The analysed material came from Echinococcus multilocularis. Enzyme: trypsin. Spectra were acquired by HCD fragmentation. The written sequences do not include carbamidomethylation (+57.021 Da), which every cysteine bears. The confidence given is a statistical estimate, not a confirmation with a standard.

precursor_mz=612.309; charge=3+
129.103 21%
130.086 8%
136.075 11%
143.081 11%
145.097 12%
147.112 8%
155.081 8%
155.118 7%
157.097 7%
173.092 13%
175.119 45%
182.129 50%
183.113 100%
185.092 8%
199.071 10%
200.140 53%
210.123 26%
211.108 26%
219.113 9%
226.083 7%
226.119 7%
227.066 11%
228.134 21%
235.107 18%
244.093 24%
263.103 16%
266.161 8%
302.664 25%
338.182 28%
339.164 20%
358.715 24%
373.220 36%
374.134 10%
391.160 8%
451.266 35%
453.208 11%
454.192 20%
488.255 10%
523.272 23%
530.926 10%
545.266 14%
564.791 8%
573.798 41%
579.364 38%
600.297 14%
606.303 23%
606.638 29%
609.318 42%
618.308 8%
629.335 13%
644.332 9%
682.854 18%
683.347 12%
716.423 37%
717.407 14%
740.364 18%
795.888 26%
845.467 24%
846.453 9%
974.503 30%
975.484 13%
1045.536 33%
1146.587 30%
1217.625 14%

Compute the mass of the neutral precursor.
The expression (m/z − 1.00728) × 3 evaluates to 1833.905 Da.

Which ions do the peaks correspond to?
{"175.119": "y1+ +R", "338.182": "y2+ +Y", "451.266": "y3+ +L", "579.364": "y4+ +K", "716.423": "y5+ +H", "358.715": "y5++", "845.467": "y6+ +E", "974.503": "y7+ +E", "1045.536": "y8+ +A", "523.272": "y8++", "1146.587": "y9+ +T", "573.798": "y9++", "1217.625": "y10+ +A", "609.318": "y10++", "682.854": "y11++ +F", "740.364": "y12++ +D", "228.134": "b2+ +QV", "564.791": "y9-H2O++", "795.888": "y13-NH3++", "210.123": "b2-H2O+", "211.108": "b2-NH3+", "339.164": "b3-NH3+", "453.208": "b4-H2O+", "454.192": "b4-NH3+", "200.140": "a2+", "606.303": "p-H2O+++", "606.638": "p-NH3+++", "145.097": "internal AT-CO", "155.081": "internal AT-H2O", "173.092": "internal AT", "219.113": "internal FA", "235.107": "internal DF-CO", "244.093": "internal QD", "263.103": "internal DF", "266.161": "internal HK", "391.160": "internal QDF", "136.075": "imm. Y"}

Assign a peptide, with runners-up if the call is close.
QVQDFATAEEHKLYR, 0.99

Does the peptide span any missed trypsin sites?
Yes: after K12 (1 in all).

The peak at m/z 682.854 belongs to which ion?
m/z 682.854 is due to y11++, that is, the last 11 residues (FATAEEHKLYR), charge 2+.

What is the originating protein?
Complement component 1 Q subcomponent binding (EmuJ_000940000, A0A068YH94), residues 216 to 230.